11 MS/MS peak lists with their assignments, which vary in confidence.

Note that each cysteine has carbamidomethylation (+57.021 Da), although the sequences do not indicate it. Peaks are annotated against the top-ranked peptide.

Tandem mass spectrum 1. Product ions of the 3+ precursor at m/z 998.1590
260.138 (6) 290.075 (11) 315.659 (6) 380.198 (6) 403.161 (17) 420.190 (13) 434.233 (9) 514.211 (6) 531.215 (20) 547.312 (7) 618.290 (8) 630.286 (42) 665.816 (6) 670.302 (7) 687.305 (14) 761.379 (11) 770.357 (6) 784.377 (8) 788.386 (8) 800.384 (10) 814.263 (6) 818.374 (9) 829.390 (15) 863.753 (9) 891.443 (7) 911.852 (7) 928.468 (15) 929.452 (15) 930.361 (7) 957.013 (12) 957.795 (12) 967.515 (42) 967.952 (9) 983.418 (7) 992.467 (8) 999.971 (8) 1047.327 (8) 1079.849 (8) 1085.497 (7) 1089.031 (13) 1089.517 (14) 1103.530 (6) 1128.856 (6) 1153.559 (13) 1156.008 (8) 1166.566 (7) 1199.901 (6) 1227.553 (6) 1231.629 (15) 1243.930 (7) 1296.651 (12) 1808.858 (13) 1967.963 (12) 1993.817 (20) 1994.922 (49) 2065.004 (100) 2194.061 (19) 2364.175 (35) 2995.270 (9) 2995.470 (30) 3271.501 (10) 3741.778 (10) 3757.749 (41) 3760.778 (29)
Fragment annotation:
| m/z | ion |
|---|---|
| 290.075 | b2 |
| 403.161 | b3 |
| 434.233 | y4 |
| 531.215 | b4 |
| 547.312 | y5 |
| 630.286 | b5 |
| 687.305 | b6 |
| 800.384 | b7 |
| 928.468 | b8 |
| 967.515 | y8 |
| 992.467 | precursor-NH3 3+ |
| 1153.559 | y21 2+ |
| 1231.629 | y23 2+ |
| 1967.963 | y18 |
| 2065.004 | y19 |
Putative peptide: CELQVGLQPGQAEQLTASDPHWLTTGR
Confidence: 90%
Precursor error: +1.4 ppm; Measured neutral mass: 2991.455 Da

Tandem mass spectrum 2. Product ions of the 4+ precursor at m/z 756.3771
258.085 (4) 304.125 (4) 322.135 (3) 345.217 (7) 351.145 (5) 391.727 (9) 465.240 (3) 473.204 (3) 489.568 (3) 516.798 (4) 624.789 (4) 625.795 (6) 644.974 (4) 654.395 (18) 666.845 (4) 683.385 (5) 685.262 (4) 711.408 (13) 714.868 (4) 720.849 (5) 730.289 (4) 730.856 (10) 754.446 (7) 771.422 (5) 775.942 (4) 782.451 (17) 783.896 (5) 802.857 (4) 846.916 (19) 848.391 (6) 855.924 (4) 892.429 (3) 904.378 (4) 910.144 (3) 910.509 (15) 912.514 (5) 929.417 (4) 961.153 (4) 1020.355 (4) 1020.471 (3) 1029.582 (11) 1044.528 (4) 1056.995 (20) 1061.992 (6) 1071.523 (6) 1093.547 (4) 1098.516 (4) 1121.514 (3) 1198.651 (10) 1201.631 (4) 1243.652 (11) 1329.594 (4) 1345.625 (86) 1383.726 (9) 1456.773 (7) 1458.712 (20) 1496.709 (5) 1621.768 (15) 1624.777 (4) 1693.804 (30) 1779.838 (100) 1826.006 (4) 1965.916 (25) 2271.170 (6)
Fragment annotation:
| m/z | ion |
|---|---|
| 391.727 | b8 2+ |
| 624.789 | y10 2+ |
| 654.395 | b6 |
| 711.408 | b7 |
| 720.849 | y12-H2O 2+ |
| 782.451 | b8 |
| 846.916 | y14 2+ |
| 910.509 | b9 |
| 1056.995 | y17 2+ |
| 1071.523 | y9-NH3 |
| 1243.652 | b11 |
| 1345.625 | y11 |
| 1383.726 | b13-H2O |
| 1458.712 | y12 |
| 1621.768 | y13 |
| 1779.838 | y15 |
| 1965.916 | y16 |
Putative peptide: LRDGLVGAQFWSAYIPCQTQDRDAVR
Confidence: 90%
Precursor error: -2.9 ppm; Measured neutral mass: 3021.479 Da

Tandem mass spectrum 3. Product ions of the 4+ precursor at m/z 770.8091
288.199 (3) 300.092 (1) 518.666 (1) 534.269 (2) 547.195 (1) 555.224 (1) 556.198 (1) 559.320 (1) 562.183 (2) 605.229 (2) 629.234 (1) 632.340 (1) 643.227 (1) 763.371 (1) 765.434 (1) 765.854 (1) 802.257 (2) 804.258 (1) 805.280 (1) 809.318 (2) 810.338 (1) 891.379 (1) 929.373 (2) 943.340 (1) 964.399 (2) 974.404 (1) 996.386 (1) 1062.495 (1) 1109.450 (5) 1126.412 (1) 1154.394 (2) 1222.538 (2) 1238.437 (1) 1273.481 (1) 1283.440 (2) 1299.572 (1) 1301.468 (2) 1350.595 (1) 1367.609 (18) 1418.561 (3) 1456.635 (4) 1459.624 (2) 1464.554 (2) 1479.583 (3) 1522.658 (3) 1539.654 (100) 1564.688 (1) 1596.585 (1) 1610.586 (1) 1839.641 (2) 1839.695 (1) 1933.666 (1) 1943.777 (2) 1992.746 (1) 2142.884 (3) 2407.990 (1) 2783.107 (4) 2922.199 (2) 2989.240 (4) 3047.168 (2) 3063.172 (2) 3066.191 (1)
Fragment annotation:
| m/z | ion |
|---|---|
| 288.199 | y2 |
| 518.666 | b8-NH3 2+ |
| 534.269 | y4 |
| 555.224 | y8 2+ |
| 802.257 | b6 |
| 804.258 | b12-NH3 2+ |
| 809.318 | y6 |
| 1109.450 | y8 |
| 1126.412 | a9 |
| 1154.394 | b9 |
| 1222.538 | y9 |
| 1273.481 | a10 |
| 1283.440 | b10-H2O |
| 1301.468 | b10 |
| 1456.635 | y11 |
| 1464.554 | b11 |
| 2407.990 | y18 |
| 2783.107 | y21 |
Putative peptide: CHSCQEHNTFYCPHIHYCDMDIR
Confidence: 90%
Precursor error: +1.0 ppm; Measured neutral mass: 3079.207 Da

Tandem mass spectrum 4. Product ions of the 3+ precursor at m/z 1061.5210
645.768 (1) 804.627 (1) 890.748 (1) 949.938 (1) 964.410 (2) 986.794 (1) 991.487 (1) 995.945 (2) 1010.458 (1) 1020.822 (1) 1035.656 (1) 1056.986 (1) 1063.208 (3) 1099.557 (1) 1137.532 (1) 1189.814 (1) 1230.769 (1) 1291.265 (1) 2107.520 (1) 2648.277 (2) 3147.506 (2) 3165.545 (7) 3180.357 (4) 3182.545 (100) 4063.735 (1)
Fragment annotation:
| m/z | ion |
|---|---|
| 3182.545 | precursor |
Putative peptide: LVGHESEVHSVVFSHLGENLYSGGSDGTIR
Confidence: 45%
Measured neutral mass: 3181.541 Da

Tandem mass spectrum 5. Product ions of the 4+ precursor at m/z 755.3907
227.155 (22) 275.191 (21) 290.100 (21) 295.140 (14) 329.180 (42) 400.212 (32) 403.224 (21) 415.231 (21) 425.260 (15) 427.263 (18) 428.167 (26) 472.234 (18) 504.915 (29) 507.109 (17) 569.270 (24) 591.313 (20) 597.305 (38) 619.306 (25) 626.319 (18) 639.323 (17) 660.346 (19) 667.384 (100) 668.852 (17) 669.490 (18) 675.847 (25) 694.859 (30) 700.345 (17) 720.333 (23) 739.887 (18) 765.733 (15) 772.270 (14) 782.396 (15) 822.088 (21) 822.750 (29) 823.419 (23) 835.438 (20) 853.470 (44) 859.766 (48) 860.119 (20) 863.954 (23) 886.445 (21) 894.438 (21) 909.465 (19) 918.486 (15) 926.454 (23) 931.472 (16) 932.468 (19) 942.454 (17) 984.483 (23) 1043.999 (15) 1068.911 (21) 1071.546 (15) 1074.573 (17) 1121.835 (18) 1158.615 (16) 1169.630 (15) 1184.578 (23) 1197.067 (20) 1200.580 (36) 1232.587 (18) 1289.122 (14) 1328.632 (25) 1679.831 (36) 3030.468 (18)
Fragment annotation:
| m/z | ion |
|---|---|
| 329.180 | internal INT |
| 425.260 | y3 |
| 667.384 | y5 |
| 700.345 | y11 2+ |
| 720.333 | y12-NH3 2+ |
| 822.088 | y21 3+ |
| 853.470 | y6 |
| 859.766 | y22 3+ |
| 931.472 | y24 3+ |
| 1071.546 | y8 |
| 1197.067 | y20 2+ |
| 1200.580 | y9 |
| 1232.587 | y21 2+ |
| 1289.122 | y22 2+ |
| 1328.632 | y10 |
Putative peptide: IINTLATQEHTLQVGAQESMWEILHR
Confidence: 90%
Precursor error: -1.9 ppm; Measured neutral mass: 3017.534 Da

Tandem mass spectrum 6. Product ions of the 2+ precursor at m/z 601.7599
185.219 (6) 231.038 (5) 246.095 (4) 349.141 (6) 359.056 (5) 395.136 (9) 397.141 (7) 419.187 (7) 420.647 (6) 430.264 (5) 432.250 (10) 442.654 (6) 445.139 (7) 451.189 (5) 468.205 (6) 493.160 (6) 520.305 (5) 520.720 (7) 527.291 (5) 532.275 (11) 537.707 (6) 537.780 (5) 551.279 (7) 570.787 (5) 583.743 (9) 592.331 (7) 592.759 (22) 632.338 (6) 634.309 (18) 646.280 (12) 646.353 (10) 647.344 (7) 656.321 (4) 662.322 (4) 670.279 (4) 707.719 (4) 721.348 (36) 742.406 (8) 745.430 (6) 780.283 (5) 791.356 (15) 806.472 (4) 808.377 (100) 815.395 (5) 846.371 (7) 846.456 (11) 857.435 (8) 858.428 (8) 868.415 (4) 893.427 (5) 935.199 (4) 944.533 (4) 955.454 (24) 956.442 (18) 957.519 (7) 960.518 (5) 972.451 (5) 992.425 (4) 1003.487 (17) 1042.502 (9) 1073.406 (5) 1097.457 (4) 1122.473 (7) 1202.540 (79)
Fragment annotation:
| m/z | ion |
|---|---|
| 395.136 | b3 |
| 432.250 | y4 |
| 592.759 | precursor-H2O 2+ |
| 634.309 | y6 |
| 721.348 | y7 |
| 791.356 | y8-NH3 |
| 808.377 | y8 |
| 955.454 | y9 |
Putative peptide: CSFSSDSGLSR
Confidence: 99%
Precursor error: +1.6 ppm; Measured neutral mass: 1201.505 Da

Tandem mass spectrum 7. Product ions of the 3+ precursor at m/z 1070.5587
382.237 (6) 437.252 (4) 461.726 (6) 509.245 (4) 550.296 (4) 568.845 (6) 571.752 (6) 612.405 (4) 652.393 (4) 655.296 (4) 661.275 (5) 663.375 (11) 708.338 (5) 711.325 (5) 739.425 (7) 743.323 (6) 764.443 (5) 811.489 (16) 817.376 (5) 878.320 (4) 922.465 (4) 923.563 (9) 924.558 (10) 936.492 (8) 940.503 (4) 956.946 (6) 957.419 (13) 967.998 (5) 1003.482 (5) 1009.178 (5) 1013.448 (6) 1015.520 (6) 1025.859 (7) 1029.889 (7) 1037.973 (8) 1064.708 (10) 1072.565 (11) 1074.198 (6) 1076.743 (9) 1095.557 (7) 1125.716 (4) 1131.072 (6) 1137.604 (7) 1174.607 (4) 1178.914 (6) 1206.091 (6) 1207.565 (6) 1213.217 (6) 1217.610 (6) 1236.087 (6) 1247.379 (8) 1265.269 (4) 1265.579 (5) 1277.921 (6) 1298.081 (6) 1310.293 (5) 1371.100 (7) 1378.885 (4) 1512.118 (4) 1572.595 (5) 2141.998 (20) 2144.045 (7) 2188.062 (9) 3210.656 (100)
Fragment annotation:
| m/z | ion |
|---|---|
| 550.296 | b5 |
| 663.375 | b6 |
| 923.563 | y8 |
| 936.492 | b8 |
| 967.998 | y16 2+ |
| 1015.520 | b9-H2O |
| 1037.973 | b18 2+ |
| 1137.604 | y20 2+ |
| 1217.610 | y21 2+ |
| 1236.087 | b22 2+ |
| 2188.062 | b19 |
Putative peptide: VLAHELLCPQGGPSCEYYLVLAQTHLLK
Confidence: 90%
Precursor error: +4.0 ppm; Measured neutral mass: 3208.654 Da

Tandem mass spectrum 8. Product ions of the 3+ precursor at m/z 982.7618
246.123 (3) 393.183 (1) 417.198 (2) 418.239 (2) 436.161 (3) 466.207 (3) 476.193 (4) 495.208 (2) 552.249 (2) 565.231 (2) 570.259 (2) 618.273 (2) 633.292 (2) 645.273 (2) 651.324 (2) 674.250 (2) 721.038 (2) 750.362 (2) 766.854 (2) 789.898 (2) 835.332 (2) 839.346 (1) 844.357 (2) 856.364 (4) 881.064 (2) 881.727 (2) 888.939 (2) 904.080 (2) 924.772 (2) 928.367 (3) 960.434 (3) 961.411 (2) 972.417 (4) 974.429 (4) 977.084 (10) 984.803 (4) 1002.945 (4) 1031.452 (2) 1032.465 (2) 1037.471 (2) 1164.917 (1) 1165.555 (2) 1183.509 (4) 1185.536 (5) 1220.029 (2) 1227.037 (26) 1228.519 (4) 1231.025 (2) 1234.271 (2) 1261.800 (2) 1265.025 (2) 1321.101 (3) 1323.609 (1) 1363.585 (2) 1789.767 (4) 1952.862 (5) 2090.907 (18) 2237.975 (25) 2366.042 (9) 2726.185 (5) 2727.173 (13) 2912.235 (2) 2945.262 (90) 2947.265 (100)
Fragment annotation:
| m/z | ion |
|---|---|
| 476.193 | b4-H2O |
| 839.346 | b7-NH3 |
| 856.364 | b7 |
| 960.434 | y8 |
| 977.084 | precursor-NH3 3+ |
| 1031.452 | y9 |
| 1032.465 | y9 isotope |
| 1183.509 | y20 2+ |
| 1227.037 | y21 2+ |
| 1363.585 | y23 2+ |
| 1789.767 | y15 |
| 2090.907 | y18 |
| 2237.975 | y19 |
| 2366.042 | y20 |
| 2726.185 | y23 |
| 2727.173 | y23 isotope |
Putative peptide: GYSWSQFSDVEENRTEAPEETEAER
Confidence: 90%
Precursor error: +1.6 ppm; Measured neutral mass: 2945.264 Da

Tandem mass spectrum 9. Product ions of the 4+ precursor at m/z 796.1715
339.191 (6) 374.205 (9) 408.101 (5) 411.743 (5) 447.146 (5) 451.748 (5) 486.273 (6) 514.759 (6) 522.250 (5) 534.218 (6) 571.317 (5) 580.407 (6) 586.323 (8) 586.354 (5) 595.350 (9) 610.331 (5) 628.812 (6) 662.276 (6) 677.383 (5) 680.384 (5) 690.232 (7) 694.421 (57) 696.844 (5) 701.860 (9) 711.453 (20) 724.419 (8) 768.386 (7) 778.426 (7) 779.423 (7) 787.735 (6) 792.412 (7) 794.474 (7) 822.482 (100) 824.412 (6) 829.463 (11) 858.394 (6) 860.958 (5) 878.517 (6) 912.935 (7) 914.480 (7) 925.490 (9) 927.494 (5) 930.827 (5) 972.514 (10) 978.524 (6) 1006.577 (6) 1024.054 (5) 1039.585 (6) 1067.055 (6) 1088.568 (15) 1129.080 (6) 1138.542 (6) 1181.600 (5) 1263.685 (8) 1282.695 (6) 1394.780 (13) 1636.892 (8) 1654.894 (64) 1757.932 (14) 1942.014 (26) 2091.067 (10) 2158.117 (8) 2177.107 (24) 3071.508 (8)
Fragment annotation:
| m/z | ion |
|---|---|
| 339.191 | y5 2+ |
| 374.205 | internal PYI |
| 411.743 | b7 2+ |
| 534.218 | internal PSSFD |
| 677.383 | y5 |
| 694.421 | b6 |
| 778.426 | y6 |
| 779.423 | y12 2+ |
| 822.482 | b7 |
| 925.490 | y7 |
| 1006.577 | b9 |
| 1088.568 | y18 2+ |
| 1129.080 | b20 2+ |
| 1263.685 | y10-H2O |
| 1394.780 | y11 |
| 1636.892 | y13-H2O |
| 1654.894 | y13 |
| 1942.014 | y16 |
| 2158.117 | y18-H2O |
Putative peptide: VIRPLDQPSSFDATPYIKDLFTCTIKR
Confidence: 90%
Precursor error: -2.3 ppm; Measured neutral mass: 3180.657 Da

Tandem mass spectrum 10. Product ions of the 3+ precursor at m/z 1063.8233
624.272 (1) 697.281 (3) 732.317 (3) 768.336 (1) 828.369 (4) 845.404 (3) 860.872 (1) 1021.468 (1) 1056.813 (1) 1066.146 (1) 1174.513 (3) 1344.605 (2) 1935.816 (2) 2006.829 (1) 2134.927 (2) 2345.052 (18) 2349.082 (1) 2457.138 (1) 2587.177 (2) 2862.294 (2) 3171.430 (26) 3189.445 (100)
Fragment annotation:
| m/z | ion |
|---|---|
| 624.272 | y11 2+ |
| 732.317 | b7 |
| 828.369 | b8-NH3 |
| 845.404 | b8 |
| 1344.605 | y25 2+ |
| 1935.816 | y18 |
| 2006.829 | y19 |
| 2134.927 | y20 |
| 2345.052 | y22 |
| 2587.177 | y24 |
| 2862.294 | y27 |
| 3189.445 | precursor |
Putative peptide: QAQSSTEIPLQAESGQGTEEEAAKDGEENR
Confidence: 90%
Precursor error: +4.4 ppm; Measured neutral mass: 3188.448 Da

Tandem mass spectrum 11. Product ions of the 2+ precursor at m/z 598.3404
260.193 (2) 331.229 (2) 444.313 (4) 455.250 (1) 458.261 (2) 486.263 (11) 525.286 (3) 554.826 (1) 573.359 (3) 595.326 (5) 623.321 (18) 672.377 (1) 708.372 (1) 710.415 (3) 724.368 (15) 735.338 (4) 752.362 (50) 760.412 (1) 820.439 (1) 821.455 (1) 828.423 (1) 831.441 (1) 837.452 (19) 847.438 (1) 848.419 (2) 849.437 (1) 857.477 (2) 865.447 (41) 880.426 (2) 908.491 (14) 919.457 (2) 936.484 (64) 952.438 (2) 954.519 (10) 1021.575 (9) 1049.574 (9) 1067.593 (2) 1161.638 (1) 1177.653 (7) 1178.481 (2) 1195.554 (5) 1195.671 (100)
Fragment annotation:
| m/z | ion |
|---|---|
| 260.193 | y2 |
| 331.229 | y3 |
| 444.313 | y4 |
| 486.263 | b4 |
| 525.286 | b9 2+ |
| 554.826 | y9 2+ |
| 573.359 | y5 |
| 595.326 | a5 |
| 623.321 | b5 |
| 710.415 | y6 |
| 724.368 | a6 |
| 735.338 | b6-NH3 |
| 752.362 | b6 |
| 821.455 | y7-H2O |
| 837.452 | a7 |
| 847.438 | b7-H2O |
| 848.419 | b7-NH3 |
| 865.447 | b7 |
| 908.491 | a8 |
| 919.457 | b8-NH3 |
| 936.484 | b8 |
| 1021.575 | a9 |
| 1049.574 | b9 |
| 1195.671 | precursor |
Putative peptide: SRLEHELAIK
Confidence: 99%
Precursor error: -4.9 ppm; Measured neutral mass: 1194.666 Da

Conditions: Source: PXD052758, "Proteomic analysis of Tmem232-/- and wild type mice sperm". Taxon: Mus musculus. The study asks how loss of the transmembrane protein TMEM232 causes immotile, malformed sperm and male infertility in mice. Sperm from caudal epididymides of three Tmem232 knockout and three wild-type adult mice were compared by TMT-labelled quantitative proteomics. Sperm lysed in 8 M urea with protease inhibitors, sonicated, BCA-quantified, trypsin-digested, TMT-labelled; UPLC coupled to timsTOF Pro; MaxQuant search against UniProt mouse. The proteins had been digested by trypsin. Instrument of acquisition: timsTOF Pro. Fragment m/z values are singly charged equivalents where a charge could be assigned, and as recorded otherwise.